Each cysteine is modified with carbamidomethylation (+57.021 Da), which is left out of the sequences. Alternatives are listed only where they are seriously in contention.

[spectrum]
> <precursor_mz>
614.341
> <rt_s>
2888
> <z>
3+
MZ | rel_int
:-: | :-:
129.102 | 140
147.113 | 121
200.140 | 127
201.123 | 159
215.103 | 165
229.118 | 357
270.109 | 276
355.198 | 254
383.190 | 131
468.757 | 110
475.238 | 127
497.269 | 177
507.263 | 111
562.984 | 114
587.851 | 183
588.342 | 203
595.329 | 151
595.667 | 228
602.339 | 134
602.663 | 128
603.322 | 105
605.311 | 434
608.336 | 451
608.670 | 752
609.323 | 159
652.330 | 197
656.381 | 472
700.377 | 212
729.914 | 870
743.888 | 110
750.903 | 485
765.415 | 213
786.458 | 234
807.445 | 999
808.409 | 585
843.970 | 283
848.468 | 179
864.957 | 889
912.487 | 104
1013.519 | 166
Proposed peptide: GPDIFHRLGPLSVFSAK (secure)
Formula: C86H133N23O22
Calculated monoisotopic mass: 1839.9996 Da
Intensity explained: 44%
Bonds covered: 9 of 16
Interpreted peaks: 129.102 is y1-H2O, 147.113 is y1, 200.140 is y2-H2O, 201.123 is y2-NH3, 270.109 is b3, 355.198 is a4, 383.190 is b4, 468.757 is b8^2, 497.269 is b9^2, 562.984 is y15^3, 587.851 is y11^2, 602.339 is b11^2, 608.336 is precursor-H2O^3, 608.670 is precursor-NH3^3, 656.381 is y12^2, 729.914 is y13^2, 786.458 is y14^2, 843.970 is y15^2

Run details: Recorded for this sample: run type: standard. Peptides were fragmented with HCD. Origin: chemical peptide synthesis.